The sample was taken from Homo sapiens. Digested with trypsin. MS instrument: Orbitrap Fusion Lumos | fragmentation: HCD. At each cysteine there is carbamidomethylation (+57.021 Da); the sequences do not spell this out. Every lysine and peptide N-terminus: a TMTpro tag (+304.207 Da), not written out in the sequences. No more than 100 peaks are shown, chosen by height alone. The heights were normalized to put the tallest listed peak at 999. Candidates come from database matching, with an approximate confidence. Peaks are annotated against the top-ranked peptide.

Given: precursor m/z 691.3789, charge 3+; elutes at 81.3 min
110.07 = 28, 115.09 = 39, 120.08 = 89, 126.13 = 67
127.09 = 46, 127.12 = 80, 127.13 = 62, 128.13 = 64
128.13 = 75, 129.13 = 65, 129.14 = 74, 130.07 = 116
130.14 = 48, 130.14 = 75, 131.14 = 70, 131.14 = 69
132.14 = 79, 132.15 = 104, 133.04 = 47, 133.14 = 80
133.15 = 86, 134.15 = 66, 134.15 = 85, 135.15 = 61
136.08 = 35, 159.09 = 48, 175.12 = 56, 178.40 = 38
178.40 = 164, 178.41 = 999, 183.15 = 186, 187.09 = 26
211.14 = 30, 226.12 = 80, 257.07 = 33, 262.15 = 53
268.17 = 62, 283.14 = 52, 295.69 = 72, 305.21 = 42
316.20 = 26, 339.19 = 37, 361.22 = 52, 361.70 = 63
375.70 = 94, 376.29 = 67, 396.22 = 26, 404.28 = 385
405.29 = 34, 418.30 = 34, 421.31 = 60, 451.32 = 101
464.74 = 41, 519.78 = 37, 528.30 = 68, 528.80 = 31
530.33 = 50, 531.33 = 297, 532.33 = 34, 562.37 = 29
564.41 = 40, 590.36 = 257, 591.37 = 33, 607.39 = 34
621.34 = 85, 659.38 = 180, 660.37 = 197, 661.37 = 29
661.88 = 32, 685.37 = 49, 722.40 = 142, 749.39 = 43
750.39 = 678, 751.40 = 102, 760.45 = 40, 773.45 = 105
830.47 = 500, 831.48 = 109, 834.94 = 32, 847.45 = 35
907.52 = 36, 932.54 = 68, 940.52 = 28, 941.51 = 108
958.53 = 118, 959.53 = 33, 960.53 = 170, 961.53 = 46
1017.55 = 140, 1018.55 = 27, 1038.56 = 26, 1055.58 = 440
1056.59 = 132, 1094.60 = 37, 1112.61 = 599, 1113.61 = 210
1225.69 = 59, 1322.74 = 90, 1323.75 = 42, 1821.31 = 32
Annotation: 126.13 is reporter; 127.12 is reporter; 127.13 is reporter; 128.13 is reporter; 128.13 is reporter; 129.13 is reporter; 129.14 is reporter; 130.14 is reporter; 130.14 is reporter; 131.14 is reporter; 131.14 is reporter; 132.14 is reporter; 132.15 is reporter; 133.04 is immonium C(cam); 133.14 is reporter; 133.15 is reporter; 134.15 is reporter; 134.15 is reporter; 135.15 is reporter; 159.09 is immonium W; 175.12 is y1; 183.15 is int(PL-CO); 211.14 is int(PL); 226.12 is int(PQ); 262.15 is y2; 268.17 is int(PLG); 283.14 is int(GPQ); 305.21 is intact tag; 361.22 is y3; 376.29 is a1; 396.22 is int(LGPQ); 404.28 is b1; 405.29 is b1 13C; 519.78 is y10-NH3^2; 528.30 is y10^2; 528.80 is y10^2 13C; 531.33 is y5; 532.33 is y5 13C; 562.37 is a2; 590.36 is b2; 591.37 is b2 13C; 660.37 is y6; 661.37 is y6 13C; 661.88 is y13^2; 722.40 is a3; 750.39 is b3; 751.40 is b3 13C; 773.45 is y7; 830.47 is y8; 831.48 is y8 13C; 847.45 is b4; 932.54 is a5; 940.52 is y9-H2O; 941.51 is y9-NH3; 958.53 is y9; 959.53 is y9 13C; 960.53 is b5; 961.53 is b5 13C; 1017.55 is b6; 1018.55 is b6 13C; 1038.56 is y10-NH3; 1055.58 is y10; 1056.59 is y10 13C; 1094.60 is y11-H2O; 1112.61 is y11; 1113.61 is y11 13C; 1225.69 is y12; 1322.74 is y13; 1323.75 is y13 13C
Proposed peptide: VWCPLGPQGLEGLVSR (0.99)
Calculated monoisotopic mass: 2071.1209 Da
Explained intensity: 73%
Bonds covered: 14 of 15
Source protein: AP-5 complex subunit beta-1 (AP5B1, Q2VPB7)
Species: Homo sapiens
Precursor neutral mass: 2071.115 Da